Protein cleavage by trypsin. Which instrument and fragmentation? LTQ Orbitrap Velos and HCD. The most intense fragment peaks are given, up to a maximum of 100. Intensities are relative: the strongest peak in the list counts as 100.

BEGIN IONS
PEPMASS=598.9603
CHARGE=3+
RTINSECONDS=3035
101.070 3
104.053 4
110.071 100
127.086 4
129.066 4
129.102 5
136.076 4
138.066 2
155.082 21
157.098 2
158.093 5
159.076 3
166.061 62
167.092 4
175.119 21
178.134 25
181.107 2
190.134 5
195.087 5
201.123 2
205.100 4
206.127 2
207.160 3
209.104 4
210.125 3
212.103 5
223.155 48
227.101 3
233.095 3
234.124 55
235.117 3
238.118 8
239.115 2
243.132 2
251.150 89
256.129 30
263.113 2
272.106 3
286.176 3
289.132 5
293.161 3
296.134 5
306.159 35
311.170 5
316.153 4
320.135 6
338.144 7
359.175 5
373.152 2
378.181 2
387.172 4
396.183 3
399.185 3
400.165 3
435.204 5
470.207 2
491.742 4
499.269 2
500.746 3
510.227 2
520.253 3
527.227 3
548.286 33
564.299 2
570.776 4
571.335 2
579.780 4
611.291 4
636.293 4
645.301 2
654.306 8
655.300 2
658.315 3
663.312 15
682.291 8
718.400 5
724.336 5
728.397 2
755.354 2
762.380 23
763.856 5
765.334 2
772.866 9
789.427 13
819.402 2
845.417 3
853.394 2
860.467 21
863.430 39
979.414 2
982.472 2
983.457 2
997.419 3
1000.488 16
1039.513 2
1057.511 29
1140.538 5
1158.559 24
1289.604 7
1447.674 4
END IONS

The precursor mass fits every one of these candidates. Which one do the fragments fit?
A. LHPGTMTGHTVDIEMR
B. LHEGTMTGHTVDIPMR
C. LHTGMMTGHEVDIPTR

Which one? A, LHPGTMTGHTVDIEMR. For the b and y ions, the match counts are 18 for A, 4 for B and 3 for C.

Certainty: high, 99%
Interpreted peaks:
175.119 → y1
306.159 → y2
435.204 → y3
548.286 → y4
663.312 → y5
762.380 → y6
863.430 → y7
1000.488 → y8
500.746 → y8++
1057.511 → y9
1158.559 → y10
579.780 → y10++
1289.604 → y11
645.301 → y11++
1447.674 → y13
724.336 → y13++
772.866 → y14++
251.150 → b2
158.093 → y1-NH3
289.132 → y2-NH3
845.417 → y7-H2O
982.472 → y8-H2O
983.457 → y8-NH3
491.742 → y8-H2O++
520.253 → y9-H2O++
1140.538 → y10-H2O
570.776 → y10-H2O++
636.293 → y11-H2O++
763.856 → y14-H2O++
223.155 → a2
127.086 → int(PG-CO)
155.082 → int(PG)
159.076 → int(GT)
167.092 → int(GH-CO)
195.087 → int(GH)
201.123 → int(TV)
205.100 → int(TM-CO)
233.095 → int(TM)
235.117 → int(HP)
238.118 → int(PGT-H2O)
239.115 → int(HT)
243.132 → int(IE)
256.129 → int(PGT)
296.134 → int(TGH)
316.153 → int(TVD)
387.172 → int(PGTM)
104.053 → Imm-M
110.071 → Imm-H